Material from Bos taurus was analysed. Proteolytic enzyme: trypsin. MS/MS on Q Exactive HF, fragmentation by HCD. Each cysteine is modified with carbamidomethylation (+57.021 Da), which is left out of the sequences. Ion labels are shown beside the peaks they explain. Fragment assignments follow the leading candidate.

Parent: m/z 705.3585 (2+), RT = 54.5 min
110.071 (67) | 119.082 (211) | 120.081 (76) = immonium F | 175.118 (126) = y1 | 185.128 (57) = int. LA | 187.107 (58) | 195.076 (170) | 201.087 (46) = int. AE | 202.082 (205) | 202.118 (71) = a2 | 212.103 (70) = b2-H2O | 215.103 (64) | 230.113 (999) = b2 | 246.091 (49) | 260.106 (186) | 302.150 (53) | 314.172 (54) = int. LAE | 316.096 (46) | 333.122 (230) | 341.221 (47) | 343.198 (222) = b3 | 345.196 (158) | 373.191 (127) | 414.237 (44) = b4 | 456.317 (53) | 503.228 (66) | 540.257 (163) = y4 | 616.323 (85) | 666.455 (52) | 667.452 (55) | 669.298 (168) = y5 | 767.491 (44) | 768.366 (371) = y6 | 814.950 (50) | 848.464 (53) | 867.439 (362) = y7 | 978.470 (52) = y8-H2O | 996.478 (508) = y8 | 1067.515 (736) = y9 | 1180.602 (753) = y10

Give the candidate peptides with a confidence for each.
- TQLAEVVESMFR (very high)

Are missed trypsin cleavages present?
Missed sites: 0.

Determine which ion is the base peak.
m/z: 230.113 | Ion: b2 | Description: the first 2 residues (TQ), charge 1+

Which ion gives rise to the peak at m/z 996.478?
The ion at m/z 996.478 is y8, corresponding to the last 8 residues (EVVESMFR), charge 1+.

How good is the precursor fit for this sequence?
We calculate m/z 705.3583, so the error is +0.3 ppm.